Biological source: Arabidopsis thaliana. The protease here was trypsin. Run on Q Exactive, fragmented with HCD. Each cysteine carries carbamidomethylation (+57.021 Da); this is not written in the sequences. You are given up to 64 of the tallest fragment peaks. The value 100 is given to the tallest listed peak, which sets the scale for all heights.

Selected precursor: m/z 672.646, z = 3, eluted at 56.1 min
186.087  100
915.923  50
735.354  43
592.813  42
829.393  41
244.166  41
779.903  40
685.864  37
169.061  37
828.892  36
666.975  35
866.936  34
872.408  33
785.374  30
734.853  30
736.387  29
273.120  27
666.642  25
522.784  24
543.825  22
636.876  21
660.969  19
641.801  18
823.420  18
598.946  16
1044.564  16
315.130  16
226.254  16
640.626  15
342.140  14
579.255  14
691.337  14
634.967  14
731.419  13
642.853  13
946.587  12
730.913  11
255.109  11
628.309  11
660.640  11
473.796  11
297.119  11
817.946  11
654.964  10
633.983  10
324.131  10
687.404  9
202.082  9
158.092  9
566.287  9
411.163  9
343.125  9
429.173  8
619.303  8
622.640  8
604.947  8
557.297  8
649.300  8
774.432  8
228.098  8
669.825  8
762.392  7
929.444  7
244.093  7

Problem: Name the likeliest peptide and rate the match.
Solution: ANSSSTSVAS[+79.9663]PLVRPAS[+79.9663]PK, 99%

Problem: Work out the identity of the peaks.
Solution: 158.092: a2 | 169.061: b2-17 | 186.087: b2 | 202.082: int NS | 244.166: y2 | 255.109: b3-18 | 273.120: b3 | 342.140: b4-18 | 343.125: b4-17 | 411.163: y3 | 429.173: b5-18 | 473.796: y9-98^2 | 522.784: y9^2 | 557.297: y10-98^2 | 579.255: y5 | 592.813: y11-98^2 | 641.801: y11^2 | 666.642: parent-18^3 | 666.975: parent-17^3 | 685.864: y13-98^2 | 691.337: y12^2 | 734.853: y13^2 | 735.354: y6 | 736.387: y14-98^2 | 779.903: y15-98^2 | 785.374: y14^2 | 823.420: y16-98^2 | 828.892: y15^2 | 829.393: y15^2 13C | 866.936: y17-98^2 | 872.408: y16^2 | 915.923: y17^2 | 946.587: y9-98 | 1044.564: y9